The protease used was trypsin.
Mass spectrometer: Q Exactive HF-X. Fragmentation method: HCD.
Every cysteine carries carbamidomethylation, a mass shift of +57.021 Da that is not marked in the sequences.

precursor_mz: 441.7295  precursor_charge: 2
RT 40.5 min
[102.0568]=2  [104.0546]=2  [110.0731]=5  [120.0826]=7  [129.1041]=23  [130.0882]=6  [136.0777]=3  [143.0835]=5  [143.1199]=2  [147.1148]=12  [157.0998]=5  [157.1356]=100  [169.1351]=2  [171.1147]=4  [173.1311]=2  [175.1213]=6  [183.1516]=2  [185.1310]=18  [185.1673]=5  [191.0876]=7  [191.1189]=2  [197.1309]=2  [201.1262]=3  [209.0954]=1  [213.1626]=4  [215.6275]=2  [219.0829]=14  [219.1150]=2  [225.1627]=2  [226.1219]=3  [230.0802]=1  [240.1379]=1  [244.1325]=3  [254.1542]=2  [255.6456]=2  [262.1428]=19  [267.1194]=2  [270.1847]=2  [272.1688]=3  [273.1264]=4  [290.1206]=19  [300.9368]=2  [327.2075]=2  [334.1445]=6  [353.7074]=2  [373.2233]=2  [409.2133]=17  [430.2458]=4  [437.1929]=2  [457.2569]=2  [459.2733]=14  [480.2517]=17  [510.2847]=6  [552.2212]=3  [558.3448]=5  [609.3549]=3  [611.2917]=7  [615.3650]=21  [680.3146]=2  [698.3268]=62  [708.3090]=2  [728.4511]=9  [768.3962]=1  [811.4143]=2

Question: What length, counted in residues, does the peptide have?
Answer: 8 residues in total.

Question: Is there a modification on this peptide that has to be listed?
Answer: No.

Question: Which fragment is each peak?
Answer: 157.1356 a2, 698.3268 y6, 129.1041 y1-H2O, 262.1428 y2, 290.1206 int(SMA), 185.1310 b2, 409.2133 y3, 480.2517 y4, 219.0829 int(SM), 147.1148 y1, 611.2917 y5, 120.0826 imm(F), 191.0876 int(SM-CO), 130.0882 y1-NH3, 334.1445 int(AFD), 201.1262 int(IS), 244.1325 y2-H2O, 191.1189 int(AF-CO), 219.1150 int(AF), 680.3146 y6-H2O, 811.4143 y7, 437.1929 int(SMAF), 173.1311 int(IS-CO), 254.1542 b3-H2O, 104.0546 imm(M)

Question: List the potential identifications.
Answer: AISMAFDK
Assignment confidence: probable, 95%

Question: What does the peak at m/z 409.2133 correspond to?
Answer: m/z 409.2133, ion y3, the last 3 residues (FDK), charge 1+.